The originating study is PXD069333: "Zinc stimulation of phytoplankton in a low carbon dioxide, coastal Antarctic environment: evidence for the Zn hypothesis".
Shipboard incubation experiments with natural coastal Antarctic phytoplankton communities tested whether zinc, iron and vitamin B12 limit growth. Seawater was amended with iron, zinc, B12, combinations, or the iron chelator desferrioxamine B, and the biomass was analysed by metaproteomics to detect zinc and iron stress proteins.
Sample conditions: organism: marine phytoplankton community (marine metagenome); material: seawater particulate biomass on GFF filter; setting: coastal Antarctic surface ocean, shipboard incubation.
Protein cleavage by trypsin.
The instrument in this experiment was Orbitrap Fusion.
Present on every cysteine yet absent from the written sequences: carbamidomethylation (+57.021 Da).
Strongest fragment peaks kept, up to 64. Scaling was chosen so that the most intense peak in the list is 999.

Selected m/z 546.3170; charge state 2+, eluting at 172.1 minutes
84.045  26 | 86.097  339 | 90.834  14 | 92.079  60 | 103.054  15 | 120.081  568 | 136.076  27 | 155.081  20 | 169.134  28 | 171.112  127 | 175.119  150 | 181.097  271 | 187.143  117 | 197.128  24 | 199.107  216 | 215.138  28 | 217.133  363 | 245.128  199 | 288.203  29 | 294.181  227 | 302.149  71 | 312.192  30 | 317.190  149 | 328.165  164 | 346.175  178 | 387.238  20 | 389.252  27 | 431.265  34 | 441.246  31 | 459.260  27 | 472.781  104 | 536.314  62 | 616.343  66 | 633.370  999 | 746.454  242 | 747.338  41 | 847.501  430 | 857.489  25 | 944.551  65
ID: FPTLPFTIR
Assignment confidence: 99%
Modified residues: none; Elemental formula: C54H82N12O12; Theoretical neutral mass: 1090.6175 Da; Precursor error: +1.8 ppm; Explained intensity: 94%; Backbone bonds with an ion: 8 of 8; Residues the ladder does not order: none
Peak labels: 86.10 = immonium L/I | 120.08 = immonium F | 171.11 = internal PT-CO | 175.12 = y1 | 181.10 = internal PT-H2O | 187.14 = internal TL-CO | 197.13 = internal TL-H2O | 199.11 = internal PT | 215.14 = internal TL | 217.13 = a2 | 245.13 = b2 | 288.20 = y2 | 294.18 = internal PTL-H2O | 312.19 = internal PTL | 317.19 = y5²⁺ | 328.17 = b3-H2O | 346.18 = b3 | 389.25 = y3 | 431.27 = a4 | 441.25 = b4-H2O | 459.26 = b4 | 472.78 = y8²⁺ | 536.31 = y4 | 616.34 = y5-NH3 | 633.37 = y5 | 746.45 = y6 | 847.50 = y7 | 944.55 = y8